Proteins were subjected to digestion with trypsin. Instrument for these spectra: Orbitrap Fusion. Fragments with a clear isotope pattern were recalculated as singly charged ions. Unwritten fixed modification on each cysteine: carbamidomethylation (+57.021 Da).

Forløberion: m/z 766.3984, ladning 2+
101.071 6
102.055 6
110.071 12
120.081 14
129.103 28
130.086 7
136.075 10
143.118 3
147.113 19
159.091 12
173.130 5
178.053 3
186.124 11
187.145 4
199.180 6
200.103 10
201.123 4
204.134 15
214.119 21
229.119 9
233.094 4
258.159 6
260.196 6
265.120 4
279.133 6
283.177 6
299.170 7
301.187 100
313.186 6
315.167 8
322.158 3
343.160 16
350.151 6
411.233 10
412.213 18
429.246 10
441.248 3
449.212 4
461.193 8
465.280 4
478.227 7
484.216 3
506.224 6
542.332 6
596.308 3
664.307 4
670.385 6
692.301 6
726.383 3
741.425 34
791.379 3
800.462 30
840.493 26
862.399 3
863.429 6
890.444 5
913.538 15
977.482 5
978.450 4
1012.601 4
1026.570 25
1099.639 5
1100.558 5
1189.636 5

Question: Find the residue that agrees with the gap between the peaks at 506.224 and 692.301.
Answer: The residue matching the gap of 186.077 is tryptophan (W), residue mass 186.079.

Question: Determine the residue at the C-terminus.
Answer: Lysine (K)

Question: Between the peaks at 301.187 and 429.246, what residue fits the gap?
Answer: The interval measures 128.059 and matches glutamine (Q), residue mass 128.059.

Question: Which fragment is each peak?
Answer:
mz,ion
101.07,imm. Q
102.06,imm. E
129.10,y1-H2O
130.09,y1-NH3
136.08,imm. Y
147.11,y1
159.09,imm. W
186.12,a3
200.10,internal AQ
201.12,internal VE-CO
204.13,y2
214.12,b3
229.12,internal VE
283.18,y3-H2O
299.17,internal VAQ
301.19,y3
313.19,internal AQI
315.17,a4
322.16,internal YW-CO
343.16,b4
350.15,internal YW
411.23,y4-H2O
412.21,y4-NH3
429.25,y4
441.25,internal AQIQ
478.23,a5
506.22,b5
542.33,y5
664.31,a6
670.39,y6
692.30,b6
741.43,y7
791.38,b7
840.49,y8
862.40,b8
1026.57,y9
1189.64,y10

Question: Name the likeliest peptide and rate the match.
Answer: GGVEYWVAQIQPGK
Estimated probability: 0.99

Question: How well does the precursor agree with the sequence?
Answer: By calculation the m/z is 766.3988, which means an error of -0.5 ppm.

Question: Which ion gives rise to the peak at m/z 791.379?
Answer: The annotation at m/z 791.379 is b7, which stands for the first 7 residues (GGVEYWV), charge 1+.

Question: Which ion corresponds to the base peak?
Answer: m/z 301.187 is identified as y3, representing the last 3 residues (PGK), charge 1+.

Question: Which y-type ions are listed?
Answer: y1, y2, y3, y4, y5, y6, y7, y8, y9 and y10.